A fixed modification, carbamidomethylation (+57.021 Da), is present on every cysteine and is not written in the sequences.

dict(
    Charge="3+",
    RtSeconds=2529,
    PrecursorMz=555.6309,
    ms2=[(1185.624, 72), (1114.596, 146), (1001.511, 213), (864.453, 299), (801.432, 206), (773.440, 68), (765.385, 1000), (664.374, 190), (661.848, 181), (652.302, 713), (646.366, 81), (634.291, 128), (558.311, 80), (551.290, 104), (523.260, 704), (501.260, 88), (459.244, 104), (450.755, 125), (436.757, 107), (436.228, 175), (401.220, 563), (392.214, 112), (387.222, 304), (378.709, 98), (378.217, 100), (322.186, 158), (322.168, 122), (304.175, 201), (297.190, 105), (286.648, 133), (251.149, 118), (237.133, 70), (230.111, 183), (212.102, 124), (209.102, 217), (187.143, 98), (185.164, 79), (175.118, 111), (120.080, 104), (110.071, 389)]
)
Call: GATIHALHVLESGGFR 0.99
Modifications: none | Elemental formula: C74H117N23O21 | Monoisotopic mass: 1663.8794 Da | Cleavages seen: 12 of 15 | Species: Homo sapiens | Order not shown by the fragments: G1-T3
Matched peaks: 110.071 is Imm-H, 120.080 is Imm-F, 175.118 is y1, 209.102 is int. HA, 212.102 is b3-H2O, 230.111 is b3, 237.133 is int. HV, 251.149 is int. IH, 304.175 is y2-H2O, 322.186 is y2, 392.214 is b8-H2O^2, 401.220 is b8^2, 436.228 is y4, 450.755 is b9^2, 459.244 is int. HALH, 501.260 is y9^2, 523.260 is y5, 551.290 is b6, 634.291 is y6-H2O, 646.366 is b7-H2O, 652.302 is y6, 661.848 is y12^2, 664.374 is b7, 765.385 is y7, 773.440 is a8, 801.432 is b8, 864.453 is y8, 1001.511 is y9, 1114.596 is y10, 1185.624 is y11

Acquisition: The sample derives from Homo sapiens. Method used for fragmentation: HCD.